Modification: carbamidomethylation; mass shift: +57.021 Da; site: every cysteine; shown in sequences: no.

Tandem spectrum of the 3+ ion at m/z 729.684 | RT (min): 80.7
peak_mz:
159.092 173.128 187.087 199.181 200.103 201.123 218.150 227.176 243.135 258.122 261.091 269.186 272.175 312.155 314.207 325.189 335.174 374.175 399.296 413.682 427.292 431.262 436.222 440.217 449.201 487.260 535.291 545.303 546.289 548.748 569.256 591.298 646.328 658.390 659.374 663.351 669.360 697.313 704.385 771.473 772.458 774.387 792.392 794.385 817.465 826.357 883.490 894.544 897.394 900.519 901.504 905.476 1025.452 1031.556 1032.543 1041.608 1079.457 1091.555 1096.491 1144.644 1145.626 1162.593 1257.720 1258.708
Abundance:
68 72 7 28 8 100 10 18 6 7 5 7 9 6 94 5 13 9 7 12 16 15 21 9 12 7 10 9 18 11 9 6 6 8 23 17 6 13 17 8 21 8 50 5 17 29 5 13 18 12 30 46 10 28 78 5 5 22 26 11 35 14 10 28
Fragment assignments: 335.174 y3 | 436.222 y4 | 535.291 y5 | 663.351 y6 | 792.392 y7 | 905.476 y8 | 1091.555 y9 | 1162.593 y10 | 312.155 b3 | 440.217 b4 | 569.256 b5 | 697.313 b6 | 826.357 b7 | 897.394 b8 | 1025.452 b9 | 1096.491 b10 | 646.328 y6-NH3 | 774.387 y7-H2O | 1079.457 b10-NH3 | 325.189 internal PVQ | 159.092 imm. W
Best match: DPVQEQEAQAWIEQVTGMK
Chance of being right: 99%
Modifications: none; Formula: C94H147N25O33S; Calculated mass: 2186.0314 Da; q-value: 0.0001; Protein match: Calponin-homology (CH) domain-containing protein (PSYICH_LOCUS6789, A0A9P0GE06); Location: 16-34; Protein's organism: Psylliodes chrysocephalus; Observed mass: 2186.030 Da; Stretches of unproven order: D1-V3, G17-K19
Probable second peptide in the scan: TVLIMELINNVAK [z=2] - 201.123 b2 | 218.150 y2 | 314.207 b3 | 427.292 b4 | 431.262 y4 | 545.303 y5 | 658.390 y6 | 771.473 y7 | 900.519 y8 | 1031.556 y9 | 1144.644 y10 | 1257.720 y11

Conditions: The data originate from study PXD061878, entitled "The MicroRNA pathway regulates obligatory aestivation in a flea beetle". The origin of the sample is Psylliodes chrysocephalus. Sample details: material: whole body, adult females (pool of 4). Proteolytic enzyme: trypsin. Fragmentation was carried out by HCD, with Q Exactive as the instrument.